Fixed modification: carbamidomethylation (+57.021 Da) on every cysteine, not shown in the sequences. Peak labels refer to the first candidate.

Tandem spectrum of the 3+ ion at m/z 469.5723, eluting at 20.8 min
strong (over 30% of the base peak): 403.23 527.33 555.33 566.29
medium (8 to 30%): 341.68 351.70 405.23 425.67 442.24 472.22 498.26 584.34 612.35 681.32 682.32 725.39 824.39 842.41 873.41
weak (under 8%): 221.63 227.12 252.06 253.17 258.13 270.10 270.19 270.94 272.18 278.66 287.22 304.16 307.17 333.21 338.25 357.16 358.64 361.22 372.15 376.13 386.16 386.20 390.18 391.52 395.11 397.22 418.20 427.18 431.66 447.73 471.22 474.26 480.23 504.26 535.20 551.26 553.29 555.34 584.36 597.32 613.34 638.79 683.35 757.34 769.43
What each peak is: b4²⁺ 221.63, b2-NH3 253.17, b2 270.19, y2 304.16, y3-NH3 386.20, y3 403.23, b4 442.24, a5 527.33, b5 555.33, y4 566.29, b6 612.35, y11-NH3²⁺ 638.79, y5 681.32, b8-NH3 824.39
Top hit: LRDGLGNDYVER - 99%
Mods: none | Elemental formula: C59H95N19O21 | Theoretical neutral mass: 1405.6950 Da | Mass error: +0.1 ppm | Matched intensity: 46% | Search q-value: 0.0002 | Observed mass: 1405.695 Da | Stretches of unproven order: L1-R2, D3-G4, E11-R12

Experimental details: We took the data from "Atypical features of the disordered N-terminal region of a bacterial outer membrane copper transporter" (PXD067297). The material is from Caulobacter vibrioides NA1000. Experimental condition: strain: NA1000; medium: PYE. The digesting enzyme was trypsin. Instrument used: timsTOF Pro.